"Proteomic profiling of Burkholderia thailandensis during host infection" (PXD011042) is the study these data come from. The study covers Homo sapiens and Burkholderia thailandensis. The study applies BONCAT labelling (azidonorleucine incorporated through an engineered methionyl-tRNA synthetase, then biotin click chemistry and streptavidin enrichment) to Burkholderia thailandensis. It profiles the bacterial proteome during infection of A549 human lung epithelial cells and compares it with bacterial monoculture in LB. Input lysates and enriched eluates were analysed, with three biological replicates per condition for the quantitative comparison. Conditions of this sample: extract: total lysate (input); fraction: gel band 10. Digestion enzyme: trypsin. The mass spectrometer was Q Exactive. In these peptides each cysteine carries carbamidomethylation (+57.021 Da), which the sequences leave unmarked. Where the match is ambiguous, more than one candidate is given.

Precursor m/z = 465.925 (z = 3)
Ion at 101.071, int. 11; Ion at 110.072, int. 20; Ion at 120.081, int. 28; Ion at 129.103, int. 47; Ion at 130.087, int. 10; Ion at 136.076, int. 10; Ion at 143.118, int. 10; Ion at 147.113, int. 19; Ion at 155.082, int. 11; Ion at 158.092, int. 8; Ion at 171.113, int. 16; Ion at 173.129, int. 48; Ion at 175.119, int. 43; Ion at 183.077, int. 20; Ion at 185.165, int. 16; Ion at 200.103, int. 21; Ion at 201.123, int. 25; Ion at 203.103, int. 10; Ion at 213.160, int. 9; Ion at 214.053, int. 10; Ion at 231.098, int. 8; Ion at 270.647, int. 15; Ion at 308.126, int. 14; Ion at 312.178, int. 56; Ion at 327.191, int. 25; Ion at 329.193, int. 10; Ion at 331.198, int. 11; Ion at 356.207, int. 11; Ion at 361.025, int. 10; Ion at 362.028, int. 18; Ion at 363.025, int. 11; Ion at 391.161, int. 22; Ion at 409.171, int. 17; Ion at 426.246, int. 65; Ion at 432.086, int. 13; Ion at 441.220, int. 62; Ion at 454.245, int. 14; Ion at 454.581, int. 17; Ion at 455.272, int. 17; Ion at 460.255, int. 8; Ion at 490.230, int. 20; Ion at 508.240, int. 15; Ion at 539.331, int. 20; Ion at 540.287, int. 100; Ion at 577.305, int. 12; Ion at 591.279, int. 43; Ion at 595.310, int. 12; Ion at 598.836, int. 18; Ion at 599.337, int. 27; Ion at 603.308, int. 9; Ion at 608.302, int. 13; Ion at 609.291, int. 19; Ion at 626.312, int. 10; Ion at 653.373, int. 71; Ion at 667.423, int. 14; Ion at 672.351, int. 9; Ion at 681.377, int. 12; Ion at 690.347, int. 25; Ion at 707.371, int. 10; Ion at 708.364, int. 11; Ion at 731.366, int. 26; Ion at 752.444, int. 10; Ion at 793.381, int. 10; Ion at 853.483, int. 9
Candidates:
#1 AQTEAEVKLPPGR (confidence 99%)
Mods: none
Formula: C60H102N18O20
Calculated mass: 1394.7518 Da
Explained intensity: 19%
From protein: DUF4399 domain-containing protein (C7S16_2448, A0AAW9CX43)
Protein's organism: Burkholderia thailandensis
Order taken from the database: A1-Q2, T3-V7, P11-G12
Ion assignments:
Ion at 101.071, int. 11 [imm. Q]; Ion at 110.072, int. 20 [none]; Ion at 120.081, int. 28 [none]; Ion at 129.103, int. 47 [none]; Ion at 130.087, int. 10 [none]; Ion at 136.076, int. 10 [none]; Ion at 143.118, int. 10 [none]; Ion at 147.113, int. 19 [none]; Ion at 155.082, int. 11 [none]; Ion at 158.092, int. 8 [y1-NH3]; Ion at 171.113, int. 16 [none]; Ion at 173.129, int. 48 [none]; Ion at 175.119, int. 43 [y1]; Ion at 183.077, int. 20 [b2-NH3]; Ion at 185.165, int. 16 [none]; Ion at 200.103, int. 21 [b2]; Ion at 201.123, int. 25 [none]; Ion at 203.103, int. 10 [none]; Ion at 213.160, int. 9 [none]; Ion at 214.053, int. 10 [none]; Ion at 231.098, int. 8 [none]; Ion at 270.647, int. 15 [none]; Ion at 308.126, int. 14 [none]; Ion at 312.178, int. 56 [none]; Ion at 327.191, int. 25 [none]; Ion at 329.193, int. 10 [y3]; Ion at 331.198, int. 11 [none]; Ion at 356.207, int. 11 [none]; Ion at 361.025, int. 10 [none]; Ion at 362.028, int. 18 [none]; Ion at 363.025, int. 11 [none]; Ion at 391.161, int. 22 [none]; Ion at 409.171, int. 17 [none]; Ion at 426.246, int. 65 [y4]; Ion at 432.086, int. 13 [none]; Ion at 441.220, int. 62 [none]; Ion at 454.245, int. 14 [none]; Ion at 454.581, int. 17 [none]; Ion at 455.272, int. 17 [none]; Ion at 460.255, int. 8 [none]; Ion at 490.230, int. 20 [none]; Ion at 508.240, int. 15 [none]; Ion at 539.331, int. 20 [y5]; Ion at 540.287, int. 100 [none]; Ion at 577.305, int. 12 [none]; Ion at 591.279, int. 43 [none]; Ion at 595.310, int. 12 [none]; Ion at 598.836, int. 18 [y11^2]; Ion at 599.337, int. 27 [y11^2 iso1]; Ion at 603.308, int. 9 [none]; Ion at 608.302, int. 13 [none]; Ion at 609.291, int. 19 [none]; Ion at 626.312, int. 10 [none]; Ion at 653.373, int. 71 [none]; Ion at 667.423, int. 14 [y6]; Ion at 672.351, int. 9 [none]; Ion at 681.377, int. 12 [none]; Ion at 690.347, int. 25 [none]; Ion at 707.371, int. 10 [none]; Ion at 708.364, int. 11 [none]; Ion at 731.366, int. 26 [none]; Ion at 752.444, int. 10 [none]; Ion at 793.381, int. 10 [none]; Ion at 853.483, int. 9 [none]